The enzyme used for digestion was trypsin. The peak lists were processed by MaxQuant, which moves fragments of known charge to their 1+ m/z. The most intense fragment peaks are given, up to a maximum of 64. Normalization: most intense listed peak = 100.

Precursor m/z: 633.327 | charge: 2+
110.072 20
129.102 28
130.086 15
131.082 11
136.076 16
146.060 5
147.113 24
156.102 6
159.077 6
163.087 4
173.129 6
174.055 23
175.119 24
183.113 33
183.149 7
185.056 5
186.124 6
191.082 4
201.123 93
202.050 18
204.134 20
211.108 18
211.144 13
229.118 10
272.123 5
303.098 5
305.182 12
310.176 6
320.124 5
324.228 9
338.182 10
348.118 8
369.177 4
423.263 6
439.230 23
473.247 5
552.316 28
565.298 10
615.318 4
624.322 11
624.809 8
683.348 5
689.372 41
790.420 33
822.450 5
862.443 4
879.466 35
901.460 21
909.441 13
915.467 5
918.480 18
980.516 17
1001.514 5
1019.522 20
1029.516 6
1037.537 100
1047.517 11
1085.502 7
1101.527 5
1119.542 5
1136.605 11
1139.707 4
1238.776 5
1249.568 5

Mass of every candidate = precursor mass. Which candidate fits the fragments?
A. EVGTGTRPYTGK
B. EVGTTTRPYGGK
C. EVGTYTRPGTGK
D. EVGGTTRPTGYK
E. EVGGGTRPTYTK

A
A count of matched b and y ions gives 11 for A, 8 for B, 9 for C, 9 for D and 6 for E.

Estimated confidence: 99%
Fragment annotation:
  129.102 y1-H2O
  130.086 y1-NH3
  131.082 internal GT-CO
  136.076 immonium Y
  147.113 y1
  159.077 internal GT
  186.124 y2-H2O
  201.123 a2
  204.134 y2
  211.108 b2-H2O
  229.118 b2
  305.182 y3
  369.177 b4-H2O
  565.298 y5
  624.322 p-H2O++
  624.809 p-NH3++
  683.348 b7-H2O
  822.450 y7
  862.443 y8-NH3
  879.466 y8
  980.516 y9
  1019.522 y10-H2O
  1037.537 y10
  1101.527 b11-H2O
  1119.542 b11
  1136.605 y11